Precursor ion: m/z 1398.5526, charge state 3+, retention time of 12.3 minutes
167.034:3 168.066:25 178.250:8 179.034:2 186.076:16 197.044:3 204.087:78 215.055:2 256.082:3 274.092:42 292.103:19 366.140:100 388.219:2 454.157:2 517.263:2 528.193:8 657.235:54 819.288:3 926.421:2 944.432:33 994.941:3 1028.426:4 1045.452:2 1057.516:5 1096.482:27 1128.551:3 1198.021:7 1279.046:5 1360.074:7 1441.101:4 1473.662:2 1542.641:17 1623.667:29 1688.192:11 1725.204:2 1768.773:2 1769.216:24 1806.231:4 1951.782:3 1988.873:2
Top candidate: WN[Glycan:HexNAc4Hex5NeuAc2]NTGC[Carbamidomethyl]QALPSQDEGPSK
Probability correct: 0.90
Close rivals: n/a
Formula: C166H261N31O92S
Monoisotopic mass: 4192.6418 Da
Backbone bonds with an ion: 6 of 17
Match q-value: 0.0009
Protein match: Polymeric immunoglobulin receptor (PIGR, P01833)
Location: 498-515
Taxon: Homo sapiens
Residues the ladder does not order: W1-T4, G5-Q7, P10-D13, G15-K18
Ion assignments:
167.034 3 unknown
168.066 25 ox HexNAc-2H2O
178.250 8 unknown
179.034 2 unknown
186.076 16 ox HexNAc-H2O
197.044 3 unknown
204.087 78 ox HexNAc
215.055 2 unknown
256.082 3 unknown
274.092 42 ox NeuAc-H2O
292.103 19 ox NeuAc
366.140 100 ox HexHexNAc
388.219 2 y4
454.157 2 unknown
517.263 2 y5
528.193 8 ox Hex2HexNAc
657.235 54 ox HexHexNAcNeuAc
819.288 3 unknown
926.421 2 y9-H2O
944.432 33 y9
994.941 3 Y0++
1028.426 4 b9-NH3
1045.452 2 b9
1057.516 5 y10
1096.482 27 Y1++
1128.551 3 y11
1198.021 7 Y2++
1279.046 5 Y3++
1360.074 7 Y4++
1441.101 4 Y5++
1473.662 2 y14
1542.641 17 unknown
1623.667 29 unknown
1688.192 11 unknown
1725.204 2 unknown
1768.773 2 unknown
1769.216 24 unknown
1806.231 4 unknown
1951.782 3 unknown
1988.873 2 Y0

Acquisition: This sample is of Homo sapiens origin. Digestion enzyme: trypsin. Instrument and fragmentation method: Orbitrap Fusion Lumos, HCD.